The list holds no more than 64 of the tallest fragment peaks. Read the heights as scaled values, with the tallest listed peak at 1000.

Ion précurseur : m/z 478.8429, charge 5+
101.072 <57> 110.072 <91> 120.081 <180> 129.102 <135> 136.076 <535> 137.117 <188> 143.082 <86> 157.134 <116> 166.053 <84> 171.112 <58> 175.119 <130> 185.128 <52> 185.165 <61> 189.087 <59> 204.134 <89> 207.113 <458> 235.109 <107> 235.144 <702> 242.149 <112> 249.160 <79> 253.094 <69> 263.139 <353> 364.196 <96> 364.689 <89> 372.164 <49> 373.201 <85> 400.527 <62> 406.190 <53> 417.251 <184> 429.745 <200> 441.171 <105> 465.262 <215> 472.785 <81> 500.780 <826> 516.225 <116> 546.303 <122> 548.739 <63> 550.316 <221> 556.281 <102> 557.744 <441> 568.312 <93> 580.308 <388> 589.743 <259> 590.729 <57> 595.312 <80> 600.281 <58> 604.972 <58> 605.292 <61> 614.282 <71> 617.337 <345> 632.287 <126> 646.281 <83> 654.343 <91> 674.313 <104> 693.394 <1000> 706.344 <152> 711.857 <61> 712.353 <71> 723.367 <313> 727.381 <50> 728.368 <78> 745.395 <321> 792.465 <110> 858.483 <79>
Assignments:
175.119 → y1
546.303 → y4
617.337 → y5
745.395 → y6
373.201 → y6(2+)
858.483 → y7
429.745 → y7(2+)
465.262 → y8(2+)
500.780 → y9(2+)
550.316 → y10(2+)
189.087 → b2
441.171 → b4
516.225 → b9(2+)
589.743 → b10(2+)
646.281 → b11(2+)
727.381 → y6-H2O
728.368 → y6-NH3
364.196 → y6-H2O(2+)
364.689 → y6-NH3(2+)
406.190 → b7-H2O(2+)
242.149 → internal-VAA
101.072 → immonium Q
110.072 → immonium H
136.076 → immonium Y
Best candidate: STDHPKYSDM(ox)IVAAIQAEKNR - confident
PTMs: oxidation on M10
Chemical formula: C101H164N30O35S
Calculated monoisotopic mass: 2389.1696 Da
Error: +3.6 ppm
Intensity explained: 39%
Taxon: Homo sapiens
Precursor neutral mass: 2389.178 Da
Stretches of unproven order: S1-T2, D3-H4, P5-D9, E18-N20

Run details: The sample under study is from Homo sapiens. Conditions of this sample: material: prostate tissue, FFPE radical prostatectomy; extract: whole cell protein extract, FASP digest; method: super-SILAC spike-in, SAX fractionation, Q Exactive. Proteins were subjected to digestion with trypsin. Acquired with HCD fragmentation.